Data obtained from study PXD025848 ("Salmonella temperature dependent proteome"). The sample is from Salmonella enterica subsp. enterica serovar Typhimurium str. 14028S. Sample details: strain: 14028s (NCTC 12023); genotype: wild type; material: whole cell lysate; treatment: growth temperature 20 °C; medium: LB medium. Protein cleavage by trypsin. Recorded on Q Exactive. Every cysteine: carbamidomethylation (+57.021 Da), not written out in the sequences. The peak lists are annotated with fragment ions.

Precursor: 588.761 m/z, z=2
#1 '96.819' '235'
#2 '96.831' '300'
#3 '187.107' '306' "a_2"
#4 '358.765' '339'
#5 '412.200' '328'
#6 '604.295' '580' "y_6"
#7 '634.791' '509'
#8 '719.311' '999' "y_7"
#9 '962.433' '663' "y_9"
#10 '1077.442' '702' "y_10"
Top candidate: VDGWDN(deam)AEAAK - moderate, 75%